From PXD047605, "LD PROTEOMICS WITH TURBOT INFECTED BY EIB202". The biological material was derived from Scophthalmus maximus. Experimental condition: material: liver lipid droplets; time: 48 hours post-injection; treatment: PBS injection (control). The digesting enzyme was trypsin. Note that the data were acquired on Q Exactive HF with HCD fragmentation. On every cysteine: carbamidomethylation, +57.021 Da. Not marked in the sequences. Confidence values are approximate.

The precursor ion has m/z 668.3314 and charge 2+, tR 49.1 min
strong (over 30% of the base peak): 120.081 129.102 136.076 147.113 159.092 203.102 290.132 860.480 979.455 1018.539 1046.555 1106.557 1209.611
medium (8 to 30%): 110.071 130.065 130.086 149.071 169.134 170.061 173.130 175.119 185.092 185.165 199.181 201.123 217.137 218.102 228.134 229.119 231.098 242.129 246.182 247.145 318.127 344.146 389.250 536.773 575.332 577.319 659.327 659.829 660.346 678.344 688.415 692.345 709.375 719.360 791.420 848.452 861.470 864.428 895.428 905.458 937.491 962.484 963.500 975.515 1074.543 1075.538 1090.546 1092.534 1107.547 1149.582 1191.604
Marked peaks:
m/z 147.113: y1 +K
m/z 577.319: y5
m/z 692.345: y6 +D
m/z 791.420: y7 +V
m/z 905.458: y8 +N
m/z 1018.539: y9 +L
m/z 1149.582: y10 +M
m/z 318.127: b2 +WM
m/z 129.102: y1-H2O
m/z 130.086: y1-NH3
m/z 290.132: a2
m/z 659.327: prec-H2O^2
m/z 159.092: W immonium
Possible sequences:
- WMLNVDSETLK 99%
Theoretical neutral mass: 1334.6540 Da
Mass error: -4.3 ppm
Backbone bonds with an ion: 7 of 10
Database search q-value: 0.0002
Precursor neutral mass: 1334.648 Da
Probable co-eluting peptide: LMQNCLWTLR/2 at m/z 667.84, with y1 175.119, y3 389.250, y4 575.332, y5 688.415, y7 962.484, y8 1090.546